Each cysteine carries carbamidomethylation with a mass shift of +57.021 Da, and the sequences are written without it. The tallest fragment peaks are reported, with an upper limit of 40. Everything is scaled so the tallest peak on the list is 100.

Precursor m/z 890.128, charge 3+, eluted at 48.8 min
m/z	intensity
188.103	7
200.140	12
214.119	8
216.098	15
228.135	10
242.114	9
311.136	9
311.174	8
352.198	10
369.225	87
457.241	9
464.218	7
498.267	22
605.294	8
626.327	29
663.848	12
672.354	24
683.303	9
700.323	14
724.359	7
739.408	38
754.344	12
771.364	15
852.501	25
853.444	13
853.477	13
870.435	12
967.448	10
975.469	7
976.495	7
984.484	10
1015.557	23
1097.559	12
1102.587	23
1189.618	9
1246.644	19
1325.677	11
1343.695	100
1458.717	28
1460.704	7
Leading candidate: NTIQNEAVNLLDPGSSYLLQEPPR - very strong
Monoisotopic mass: 2667.3504 Da | Intensity explained: 90% | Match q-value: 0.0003 | Protein: PRKC apoptosis WT1 regulator protein (PAWR, Q96IZ0) | Protein positions: 197-220 | Organism: Homo sapiens | Cleavage: one end was not made by the enzyme | Order not fixed by the main ion series: N1-T2, I3-Q4, N5-E6, P22-R24
Peak assignments: a2+ at 188.103; int. NL-CO at 200.140; int. VN at 214.119; b2+ at 216.098; int. NL at 228.135; int. PGS at 242.114; b3-H2O+ at 311.174; y3-NH3+ at 352.198; y3+ at 369.225; b4+ at 457.241; y4+ at 498.267; int. PGSSYL at 605.294; y5+ at 626.327; y12-NH3++ at 663.848; y12++ at 672.354; b6-NH3+ at 683.303; b6+ at 700.323; y6+ at 739.408; b7-NH3+ at 754.344; b7+ at 771.364; y7+ at 852.501; b8+ at 870.435; b9-NH3+ at 967.448; b9+ at 984.484; y8+ at 1015.557; b10+ at 1097.559; y9+ at 1102.587; y10+ at 1189.618; y11+ at 1246.644; b12+ at 1325.677; y12+ at 1343.695; y13+ at 1458.717

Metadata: The sample is from Homo sapiens. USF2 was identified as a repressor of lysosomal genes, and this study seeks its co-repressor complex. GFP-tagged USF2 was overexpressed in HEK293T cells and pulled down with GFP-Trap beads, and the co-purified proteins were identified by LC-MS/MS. Sample conditions: strain: HEK293T; material: cells; genotype: overexpression of GFP-USF2; treatment: GFP-Trap pull-down (bait GFP-USF2); extract: GFP-Trap eluate. The digest was prepared with trypsin. The instrument in this experiment was Orbitrap Exploris 240; ions were fragmented by HCD.